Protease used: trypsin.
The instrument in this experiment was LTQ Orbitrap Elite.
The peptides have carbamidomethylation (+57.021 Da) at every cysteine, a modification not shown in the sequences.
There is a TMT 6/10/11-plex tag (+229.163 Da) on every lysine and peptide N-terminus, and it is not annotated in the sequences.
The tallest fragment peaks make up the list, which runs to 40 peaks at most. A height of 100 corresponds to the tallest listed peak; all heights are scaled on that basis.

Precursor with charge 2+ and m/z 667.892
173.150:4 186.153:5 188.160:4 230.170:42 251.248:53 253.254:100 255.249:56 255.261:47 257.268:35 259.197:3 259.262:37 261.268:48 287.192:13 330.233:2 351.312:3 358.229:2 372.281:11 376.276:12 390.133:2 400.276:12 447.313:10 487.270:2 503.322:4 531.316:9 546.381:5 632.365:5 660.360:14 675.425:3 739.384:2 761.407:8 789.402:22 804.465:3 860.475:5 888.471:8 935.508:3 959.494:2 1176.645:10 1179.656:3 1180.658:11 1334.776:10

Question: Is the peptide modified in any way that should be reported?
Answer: No modification to report.

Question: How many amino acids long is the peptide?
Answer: Residue count: 8.

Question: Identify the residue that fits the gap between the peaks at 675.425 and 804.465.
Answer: Gap: 129.040 | Match: glutamate (E) | Residue mass: 129.043

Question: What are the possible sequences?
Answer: GLMEEVAK 0.99

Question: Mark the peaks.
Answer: whole tag 230.170, b5 789.402, b4 660.360, b1 287.192, y1 376.276, b2 400.276, a2 372.281, p 1334.776, y2 447.313, b3 531.316, b6 888.471, a5 761.407, a4 632.365, y3 546.381, a6 860.475, a3 503.322, y6 935.508, a1 259.197, y5 804.465, y4 675.425, internal MEE 390.133